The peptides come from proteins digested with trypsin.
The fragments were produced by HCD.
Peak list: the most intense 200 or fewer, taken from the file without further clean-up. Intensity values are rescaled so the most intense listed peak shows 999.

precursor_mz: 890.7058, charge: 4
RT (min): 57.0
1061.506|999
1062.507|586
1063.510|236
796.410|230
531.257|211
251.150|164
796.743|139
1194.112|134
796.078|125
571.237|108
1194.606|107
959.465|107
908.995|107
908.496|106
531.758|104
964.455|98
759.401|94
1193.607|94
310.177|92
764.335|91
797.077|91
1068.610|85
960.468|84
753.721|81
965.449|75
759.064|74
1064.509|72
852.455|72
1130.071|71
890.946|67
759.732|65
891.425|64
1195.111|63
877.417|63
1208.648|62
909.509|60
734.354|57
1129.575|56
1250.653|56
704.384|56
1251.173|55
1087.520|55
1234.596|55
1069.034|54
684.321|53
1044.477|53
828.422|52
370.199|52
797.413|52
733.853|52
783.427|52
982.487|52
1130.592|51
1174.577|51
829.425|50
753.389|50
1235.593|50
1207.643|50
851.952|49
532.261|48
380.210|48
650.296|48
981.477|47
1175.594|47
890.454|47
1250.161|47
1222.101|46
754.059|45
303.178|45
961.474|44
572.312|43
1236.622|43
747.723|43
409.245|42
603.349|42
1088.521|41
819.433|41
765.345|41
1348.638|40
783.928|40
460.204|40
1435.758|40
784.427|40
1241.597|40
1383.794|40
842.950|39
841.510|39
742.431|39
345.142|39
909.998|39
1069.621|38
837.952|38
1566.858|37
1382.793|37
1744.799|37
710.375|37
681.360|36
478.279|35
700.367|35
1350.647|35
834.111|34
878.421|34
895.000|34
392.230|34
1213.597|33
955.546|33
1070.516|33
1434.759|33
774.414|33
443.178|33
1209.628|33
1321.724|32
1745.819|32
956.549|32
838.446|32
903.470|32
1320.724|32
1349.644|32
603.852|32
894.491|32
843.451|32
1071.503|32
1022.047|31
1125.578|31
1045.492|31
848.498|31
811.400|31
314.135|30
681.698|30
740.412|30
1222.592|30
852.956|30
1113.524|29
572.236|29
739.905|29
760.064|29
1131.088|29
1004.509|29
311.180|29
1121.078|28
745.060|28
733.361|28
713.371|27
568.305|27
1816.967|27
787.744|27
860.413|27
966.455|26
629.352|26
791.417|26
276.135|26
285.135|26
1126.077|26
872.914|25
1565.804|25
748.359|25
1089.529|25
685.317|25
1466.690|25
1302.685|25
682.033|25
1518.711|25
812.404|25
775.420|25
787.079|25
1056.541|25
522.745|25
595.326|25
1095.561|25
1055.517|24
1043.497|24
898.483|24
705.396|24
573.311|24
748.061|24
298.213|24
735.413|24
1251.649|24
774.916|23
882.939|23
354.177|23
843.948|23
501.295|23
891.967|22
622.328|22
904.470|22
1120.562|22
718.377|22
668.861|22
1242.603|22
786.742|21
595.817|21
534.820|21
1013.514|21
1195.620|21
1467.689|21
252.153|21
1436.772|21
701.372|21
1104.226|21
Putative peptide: HIHLQLVNIHMAASHLPESEQIPSLNSMEQR
Conf.: 0.99
Calculated monoisotopic mass: 3558.7824 Da
Cleavages seen: 24 of 30
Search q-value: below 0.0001
Measured neutral mass: 3558.794 Da
Peaks accounted for: 303.178 [y2], 650.296 [y5], 764.335 [y6], 877.417 [y7], 964.455 [y8], 1061.506 [y9], 531.257 [y9++], 1174.577 [y10], 1518.711 [y13], 1744.799 [y15], 872.914 [y15++], 251.150 [b2], 501.295 [b4], 629.352 [b5], 742.431 [b6], 841.510 [b7], 955.546 [b8], 478.279 [b8++], 534.820 [b9++], 603.349 [b10++], 668.861 [b11++], 704.384 [b12++], 739.905 [b13++], 783.427 [b14++], 851.952 [b15++], 568.305 [b15+++], 908.496 [b16++], 681.360 [b18+++], 710.375 [b19+++], 1129.575 [b20++], 753.389 [b20+++], 1193.607 [b21++], 796.078 [b21+++], 1250.161 [b22++], 1043.497 [y9-H2O], 1044.477 [y9-NH3], 522.745 [y9-NH3++], 370.199 [b3-H2O], 774.414 [b14-H2O++], 842.950 [b15-H2O++], 1056.541 [b19-NH3++], 1120.562 [b20-H2O++], 1121.078 [b20-NH3++], 314.135 [PES internal], 345.142 [SEQ internal], 443.178 [PESE internal], 571.237 [PESEQ internal], 684.321 [PESEQI internal], 252.153 [b2 isotope], 531.758 [y9++ isotope], 532.261 [y9++ 2nd isotope], 572.236 [PESEQ internal isotope], 603.852 [b10++ isotope], 681.698 [b18+++ isotope], 682.033 [b18+++ 2nd isotope], 740.412 [b13++ isotope], 753.721 [b20+++ isotope], 754.059 [b20+++ 2nd isotope], 765.345 [y6 isotope], 774.916 [b14-H2O++ isotope], 775.420 [b14-H2O++ 2nd isotope], 783.928 [b14++ isotope], 784.427 [b14++ 2nd isotope], 796.410 [b21+++ isotope], 796.743 [b21+++ 2nd isotope], 797.077 [b21+++ 3rd isotope], 843.451 [b15-H2O++ isotope], 843.948 [b15-H2O++ 2nd isotope], 852.455 [b15++ isotope], 852.956 [b15++ 2nd isotope], 878.421 [y7 isotope], 908.995 [b16++ isotope], 956.549 [b8 isotope], 1062.507 [y9 isotope], 1063.510 [y9 2nd isotope], 1064.509 [y9 3rd isotope], 1130.071 [b20++ isotope], 1194.112 [b21++ isotope], 1194.606 [b21++ 2nd isotope], 1195.111 [b21++ 3rd isotope], 1250.653 [b22++ isotope]
Apparently also in the isolation window: LLATQAHLGSTNLNFQMQQYVYK, 3+, precursor 890.13. Ions: 298.213 [b3], 310.177 [y2], 409.245 [y3], 572.312 [y4], 700.367 [y5], 735.413 [b7], 828.422 [y6], 848.498 [b8], 959.465 [y7], 1087.520 [y8], 1207.643 [b12], 1234.596 [y9], 1320.724 [b13], 1348.638 [y10]